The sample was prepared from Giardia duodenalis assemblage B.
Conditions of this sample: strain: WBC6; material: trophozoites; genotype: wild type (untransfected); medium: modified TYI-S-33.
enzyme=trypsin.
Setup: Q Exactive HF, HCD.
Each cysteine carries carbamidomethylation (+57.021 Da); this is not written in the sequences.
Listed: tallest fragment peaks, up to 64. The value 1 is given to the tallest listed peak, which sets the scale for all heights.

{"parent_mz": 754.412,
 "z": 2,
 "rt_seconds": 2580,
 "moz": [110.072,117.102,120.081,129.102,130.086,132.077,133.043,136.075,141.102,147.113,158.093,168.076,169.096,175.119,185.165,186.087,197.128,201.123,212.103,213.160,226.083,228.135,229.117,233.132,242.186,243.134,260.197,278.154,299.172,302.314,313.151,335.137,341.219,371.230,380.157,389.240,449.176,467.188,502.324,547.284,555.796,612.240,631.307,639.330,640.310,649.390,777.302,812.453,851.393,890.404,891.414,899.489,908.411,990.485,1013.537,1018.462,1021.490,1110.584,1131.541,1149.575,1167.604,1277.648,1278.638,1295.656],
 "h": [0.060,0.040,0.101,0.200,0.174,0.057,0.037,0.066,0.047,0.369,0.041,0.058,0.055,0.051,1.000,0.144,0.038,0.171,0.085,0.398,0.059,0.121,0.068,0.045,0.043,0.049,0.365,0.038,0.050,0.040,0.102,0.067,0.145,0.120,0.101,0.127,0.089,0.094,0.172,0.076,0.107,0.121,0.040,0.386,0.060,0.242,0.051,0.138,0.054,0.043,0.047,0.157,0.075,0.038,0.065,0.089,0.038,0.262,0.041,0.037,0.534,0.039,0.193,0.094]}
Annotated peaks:
147.113 → y1
260.197 → y2
389.240 → y3
502.324 → y4
649.390 → y5
812.453 → y6
899.489 → y7
1013.537 → y8
1110.584 → y9
555.796 → y9^2
1167.604 → y10
1295.656 → y11
213.160 → b2
341.219 → b3
129.102 → y1-H2O
130.086 → y1-NH3
242.186 → y2-H2O
371.230 → y3-H2O
547.284 → y9-NH3^2
1277.648 → y11-H2O
1278.638 → y11-NH3
639.330 → y11-H2O^2
185.165 → a2
158.093 → internal-QG-CO
186.087 → internal-QG
212.103 → internal-PN
228.135 → internal-VQ
243.134 → internal-LE
120.081 → imm. F
136.075 → imm. Y
Top hit: LVQGPNSYFLEIK
Probability correct: 99%
Mods: none | Formula: C71H110N16O20 | Protein: SSU ribosomal protein S27E (QR46_1452, A0A132NWW1) | Taxon: Giardia duodenalis | Measured neutral mass: 1506.809 Da | Residues the ladder does not order: L1-V2